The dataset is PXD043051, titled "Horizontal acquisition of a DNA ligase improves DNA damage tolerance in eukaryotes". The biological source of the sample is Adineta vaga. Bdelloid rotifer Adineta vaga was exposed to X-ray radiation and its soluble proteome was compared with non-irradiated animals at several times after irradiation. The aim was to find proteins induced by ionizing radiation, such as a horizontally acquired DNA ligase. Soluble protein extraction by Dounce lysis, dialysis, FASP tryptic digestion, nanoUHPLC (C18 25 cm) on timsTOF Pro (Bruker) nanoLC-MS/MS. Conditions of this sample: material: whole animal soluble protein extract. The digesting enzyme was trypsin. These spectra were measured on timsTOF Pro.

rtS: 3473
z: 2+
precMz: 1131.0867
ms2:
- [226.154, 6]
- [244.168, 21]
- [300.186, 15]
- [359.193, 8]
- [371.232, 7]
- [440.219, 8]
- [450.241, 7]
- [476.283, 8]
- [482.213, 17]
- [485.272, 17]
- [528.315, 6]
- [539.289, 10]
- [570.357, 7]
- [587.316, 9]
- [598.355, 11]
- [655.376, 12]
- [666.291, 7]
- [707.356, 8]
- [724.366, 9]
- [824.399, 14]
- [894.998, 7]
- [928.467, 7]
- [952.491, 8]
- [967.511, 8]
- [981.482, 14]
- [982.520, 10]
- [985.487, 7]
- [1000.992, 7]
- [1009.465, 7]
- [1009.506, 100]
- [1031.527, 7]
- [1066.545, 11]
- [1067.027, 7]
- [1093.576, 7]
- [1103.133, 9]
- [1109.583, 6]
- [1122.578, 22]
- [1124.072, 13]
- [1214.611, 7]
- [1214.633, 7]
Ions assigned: b19(2+) (1009.51), p-NH3(2+) (1122.58), y2 (244.17), b5 (485.27), b3 (300.19), y18(2+) (981.48), b7 (655.38), b6 (598.36), y9 (1066.55), y6 (724.37), y3 (359.19), b4 (371.23), a6 (570.36), b19-NH3(2+) (1000.99), b11-NH3 (1031.53), y2-H2O (226.15)
Proposed sequence: SLVANLGAANHFTIQHLDDPK [90%]
Elemental formula: C100H157N29O31; Precursor mass error: -0.5 ppm; Backbone bonds with an ion: 9 of 20; Order taken from the database: S1-V3, A8-F12, T13-Q15, H16-D18, P20-K21